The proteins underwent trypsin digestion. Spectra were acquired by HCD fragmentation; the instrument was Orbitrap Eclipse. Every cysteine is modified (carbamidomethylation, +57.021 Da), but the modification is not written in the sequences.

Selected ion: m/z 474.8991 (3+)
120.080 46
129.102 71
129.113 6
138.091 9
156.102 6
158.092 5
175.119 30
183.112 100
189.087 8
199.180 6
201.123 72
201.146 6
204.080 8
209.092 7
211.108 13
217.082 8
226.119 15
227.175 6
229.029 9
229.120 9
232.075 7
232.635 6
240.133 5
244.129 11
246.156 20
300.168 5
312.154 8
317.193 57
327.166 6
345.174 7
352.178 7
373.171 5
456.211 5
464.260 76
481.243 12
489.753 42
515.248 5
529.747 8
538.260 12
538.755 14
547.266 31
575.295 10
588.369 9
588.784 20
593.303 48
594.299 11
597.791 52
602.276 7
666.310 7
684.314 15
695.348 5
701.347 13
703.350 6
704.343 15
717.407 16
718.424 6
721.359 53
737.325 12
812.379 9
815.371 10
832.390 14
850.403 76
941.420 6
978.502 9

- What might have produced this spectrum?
  EVTDKEQEFAAR
Certainty: 99%

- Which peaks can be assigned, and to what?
  175.12 -> y1, 246.16 -> y2, 317.19 -> y3, 464.26 -> y4, 232.64 -> y4++, 593.30 -> y5, 721.36 -> y6, 850.40 -> y7, 978.50 -> y8, 489.75 -> y8++, 547.27 -> y9++, 597.79 -> y10++, 229.12 -> b2, 158.09 -> y1-NH3, 300.17 -> y3-NH3, 575.30 -> y5-H2O, 703.35 -> y6-H2O, 352.18 -> y6-H2O++, 832.39 -> y7-H2O, 481.24 -> y8-NH3++, 538.26 -> y9-H2O++, 538.76 -> y9-NH3++, 588.78 -> y10-H2O++, 211.11 -> b2-H2O, 312.15 -> b3-H2O, 684.31 -> b6-H2O, 812.38 -> b7-H2O, 941.42 -> b8-H2O, 201.12 -> a2, 189.09 -> int(TD-CO), 217.08 -> int(TD), 244.13 -> int(DK), 327.17 -> int(TDK-H2O), 345.17 -> int(TDK), 373.17 -> int(DKE), 515.25 -> int(KEQE), 120.08 -> imm(F), 129.11 -> imm(R)

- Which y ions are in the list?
  y1, y2, y3, y4, y5, y6, y7, y8, y9 and y10.

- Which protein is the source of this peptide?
  Band 4.1-like protein 3 (EPB41L3, Q9Y2J2), residues 61 to 72.

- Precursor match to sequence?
  The expected m/z is 474.9002, making the error -2.2 ppm.

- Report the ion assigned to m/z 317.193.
  The identity of the m/z 317.193 peak is y3: the last 3 residues (AAR), charge 1+.